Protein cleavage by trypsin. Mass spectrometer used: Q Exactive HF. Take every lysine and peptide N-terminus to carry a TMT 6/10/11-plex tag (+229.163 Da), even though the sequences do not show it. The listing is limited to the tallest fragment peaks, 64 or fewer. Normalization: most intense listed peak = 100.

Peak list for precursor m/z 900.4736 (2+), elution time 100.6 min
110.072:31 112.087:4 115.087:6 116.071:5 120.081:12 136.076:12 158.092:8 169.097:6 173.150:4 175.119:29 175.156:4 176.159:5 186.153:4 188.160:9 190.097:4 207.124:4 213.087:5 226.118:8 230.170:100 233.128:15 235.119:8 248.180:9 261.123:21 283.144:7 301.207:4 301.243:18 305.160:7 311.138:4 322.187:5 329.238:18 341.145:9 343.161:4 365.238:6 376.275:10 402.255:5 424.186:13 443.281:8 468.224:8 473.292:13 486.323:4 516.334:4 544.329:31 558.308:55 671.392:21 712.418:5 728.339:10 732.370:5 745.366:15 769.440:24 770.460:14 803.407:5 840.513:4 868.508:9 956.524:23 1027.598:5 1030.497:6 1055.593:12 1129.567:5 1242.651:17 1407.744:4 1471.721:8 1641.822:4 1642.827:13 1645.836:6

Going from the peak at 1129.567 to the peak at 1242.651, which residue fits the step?
The spacing of 113.084 matches leucine or isoleucine (L/I), whose residue mass is 113.084.

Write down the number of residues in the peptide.
13 residues in total.

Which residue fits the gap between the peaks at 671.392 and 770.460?
The match is valine (V): gap 99.068, residue mass 99.068.

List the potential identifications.
VNDLVEGVPYYFR
P(correct): 99%

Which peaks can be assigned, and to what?
112.09 (imm. R-NH3); 120.08 (imm. F); 136.08 (imm. Y); 158.09 (y1-NH3); 175.12 (y1); 230.17 (cleaved tag); 233.13 (int PY-CO); 261.12 (int PY); 283.14 (int YF-CO); 301.24 (a1); 305.16 (y2-NH3); 311.14 (int YF); 322.19 (y2); 329.24 (b1); 343.16 (int NDL); 424.19 (int PYY); 443.28 (b2); 468.22 (y3-NH3); 558.31 (b3); 671.39 (b4); 728.34 (y5-NH3); 745.37 (y5); 770.46 (b5); 956.52 (b7); 1027.60 (a8); 1030.50 (y8); 1055.59 (b8); 1129.57 (y9); 1242.65 (y10); 1471.72 (y12)

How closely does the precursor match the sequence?
With a calculated m/z of 900.4801, the error comes to -7.2 ppm.

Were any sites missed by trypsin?
No missed cleavages.

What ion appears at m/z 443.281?
mz=443.281; ion=b2; description=the first 2 residues (VN), charge 1+